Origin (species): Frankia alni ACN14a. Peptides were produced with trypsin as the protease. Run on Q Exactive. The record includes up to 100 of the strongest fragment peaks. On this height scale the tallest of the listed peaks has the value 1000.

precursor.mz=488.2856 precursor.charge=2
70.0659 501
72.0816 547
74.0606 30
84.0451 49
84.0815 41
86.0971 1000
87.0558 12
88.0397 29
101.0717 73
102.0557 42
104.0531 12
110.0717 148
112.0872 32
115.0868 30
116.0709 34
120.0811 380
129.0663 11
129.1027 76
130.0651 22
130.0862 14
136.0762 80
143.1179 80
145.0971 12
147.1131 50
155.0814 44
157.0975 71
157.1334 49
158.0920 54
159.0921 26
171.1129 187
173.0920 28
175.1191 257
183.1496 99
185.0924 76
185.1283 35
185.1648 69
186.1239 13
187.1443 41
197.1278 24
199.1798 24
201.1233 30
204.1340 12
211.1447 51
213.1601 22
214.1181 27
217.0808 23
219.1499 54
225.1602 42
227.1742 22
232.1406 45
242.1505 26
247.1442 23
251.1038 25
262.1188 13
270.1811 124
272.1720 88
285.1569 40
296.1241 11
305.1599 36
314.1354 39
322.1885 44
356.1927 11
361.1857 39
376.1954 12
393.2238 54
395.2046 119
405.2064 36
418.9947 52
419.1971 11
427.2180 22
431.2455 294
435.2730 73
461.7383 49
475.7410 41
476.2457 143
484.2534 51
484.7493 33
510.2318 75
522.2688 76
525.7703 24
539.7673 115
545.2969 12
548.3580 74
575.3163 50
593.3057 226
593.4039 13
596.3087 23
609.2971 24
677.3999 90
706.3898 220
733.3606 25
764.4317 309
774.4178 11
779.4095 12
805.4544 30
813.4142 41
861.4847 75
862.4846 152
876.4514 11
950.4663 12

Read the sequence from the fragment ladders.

Neutral mass 974.557 Da (precursor m/z 488.2856, 2+).

Reading the y ions from the C-terminus, with water plus a proton (19.018) as the start:
y1 175.1191: +156.1013 = R
y2 322.1885: +147.0694 = F
y3 393.2238: +71.0353 = A
y4 522.2688: +129.0450 = E
y5 593.3057: +71.0369 = A
y6 706.3898: +113.0841 = L/I
y7 805.4544: +99.0646 = V
y8 862.4846: +57.0302 = G
What is left from the last y ion to MH+: 113.08 = L/I

The b ladder begins at 1.007 (a proton) and is read from the N-terminus:
b2 171.1129: +170.1056 = a gap that fits A + V, or G + L/I (order open)
b3 270.1811: +99.0682 = V

The peptide IGVLAEAFR is the match, with a theoretical mass of 974.555 Da. Caveat: nothing in these steps tells L from I.

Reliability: near certain, 99%
Labelled peaks:
- imm. V, 72.0816
- imm. E-18, 84.0451
- imm. L/I, 86.0971
- imm. E, 102.0557
- imm. R-17, 112.0872
- imm. F, 120.0811
- int. GV-28, 129.1027
- a2, 143.1179
- int. GV, 157.0975
- int. LA-28, 157.1334
- y1-17, 158.0920
- b2, 171.1129
- y1, 175.1191
- int. LA, 185.1283
- int. VL-28, 185.1648
- int. VL, 213.1601
- b3, 270.1811
- y2-17, 305.1599
- y2, 322.1885
- y3-17, 376.1954
- y3, 393.2238
- y4, 522.2688
- y5, 593.3057
- y6, 706.3898
- y7, 805.4544
- y8, 862.4846